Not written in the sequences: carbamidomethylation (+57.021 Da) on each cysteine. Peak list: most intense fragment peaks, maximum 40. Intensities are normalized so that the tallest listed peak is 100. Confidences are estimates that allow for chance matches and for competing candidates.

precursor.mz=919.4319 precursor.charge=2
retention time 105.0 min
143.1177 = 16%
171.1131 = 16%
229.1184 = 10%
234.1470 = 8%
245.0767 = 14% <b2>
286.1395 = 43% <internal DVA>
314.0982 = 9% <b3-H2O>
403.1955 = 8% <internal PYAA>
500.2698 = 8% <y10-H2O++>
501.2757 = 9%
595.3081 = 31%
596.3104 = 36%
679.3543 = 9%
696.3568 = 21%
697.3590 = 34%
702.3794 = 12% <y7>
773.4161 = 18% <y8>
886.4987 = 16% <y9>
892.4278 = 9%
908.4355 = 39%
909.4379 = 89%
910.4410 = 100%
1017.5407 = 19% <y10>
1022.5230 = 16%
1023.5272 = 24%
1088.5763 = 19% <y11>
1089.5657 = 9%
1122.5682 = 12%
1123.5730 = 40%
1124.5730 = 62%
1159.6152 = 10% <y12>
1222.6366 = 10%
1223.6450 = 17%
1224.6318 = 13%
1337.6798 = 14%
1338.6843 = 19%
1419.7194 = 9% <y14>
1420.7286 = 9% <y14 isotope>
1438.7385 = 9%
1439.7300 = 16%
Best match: DESSPYAAMLAAQDVAAK, probability 0.90
Formula: C78H124N20O29S
Explained intensity: 22%
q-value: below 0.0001
Order not shown by the fragments: D1-E2, P5-Y6, A12-K18

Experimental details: The peptides come from proteins digested with trypsin. Spectra were acquired by HCD fragmentation.